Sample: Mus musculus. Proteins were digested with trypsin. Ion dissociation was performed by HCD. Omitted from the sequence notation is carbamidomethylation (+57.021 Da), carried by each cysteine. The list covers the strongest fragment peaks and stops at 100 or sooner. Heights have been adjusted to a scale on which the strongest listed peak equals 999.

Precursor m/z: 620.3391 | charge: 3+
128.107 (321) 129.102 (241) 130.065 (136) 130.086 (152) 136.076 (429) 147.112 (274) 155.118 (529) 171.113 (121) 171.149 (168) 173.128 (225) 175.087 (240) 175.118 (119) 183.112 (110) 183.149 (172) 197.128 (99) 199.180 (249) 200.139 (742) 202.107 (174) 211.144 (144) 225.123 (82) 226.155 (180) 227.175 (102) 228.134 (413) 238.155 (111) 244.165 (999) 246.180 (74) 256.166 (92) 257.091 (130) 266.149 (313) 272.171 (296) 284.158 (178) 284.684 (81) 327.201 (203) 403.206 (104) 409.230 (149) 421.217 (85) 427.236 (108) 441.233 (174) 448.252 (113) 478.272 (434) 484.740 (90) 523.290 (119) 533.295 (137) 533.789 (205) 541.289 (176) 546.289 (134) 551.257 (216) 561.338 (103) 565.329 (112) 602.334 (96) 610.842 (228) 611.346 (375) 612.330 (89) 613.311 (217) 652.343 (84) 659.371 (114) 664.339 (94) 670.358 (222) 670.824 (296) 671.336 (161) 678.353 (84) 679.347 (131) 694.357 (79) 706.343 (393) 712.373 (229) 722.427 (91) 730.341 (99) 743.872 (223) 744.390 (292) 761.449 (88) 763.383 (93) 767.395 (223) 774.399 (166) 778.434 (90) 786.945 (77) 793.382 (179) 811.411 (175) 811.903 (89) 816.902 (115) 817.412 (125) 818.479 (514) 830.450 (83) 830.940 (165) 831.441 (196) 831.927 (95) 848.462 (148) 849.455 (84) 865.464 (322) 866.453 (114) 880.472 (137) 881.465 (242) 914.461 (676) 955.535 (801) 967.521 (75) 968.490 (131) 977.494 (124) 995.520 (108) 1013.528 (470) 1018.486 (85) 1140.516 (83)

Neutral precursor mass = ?
1857.995 Da, calculated as (m/z − 1.00728) × 3.

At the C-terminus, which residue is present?
It is lysine (K).

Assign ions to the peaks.
136.076 Imm-Y; 865.464 y7; 670.824 b11-NH3++; 744.390 b6; 147.112 y1; 881.465 b7; 129.102 y1-H2O; 743.872 b12++; 831.441 y13++ iso1; 541.289 b9++; 441.233 b7++; 171.149 a2; 830.940 y13++; 130.086 y1-NH3; 880.472 y14++; 679.347 b11++; 778.434 y6

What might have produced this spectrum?
* VVYRPEHISFEELLK (confidence 0.99)
Further peaks fit a co-eluting peptide: NLVFSDGYVVK (2+), giving 228.134 b2; 246.180 y2; 327.201 b3; 767.395 y7; 914.461 y8; 1013.528 y9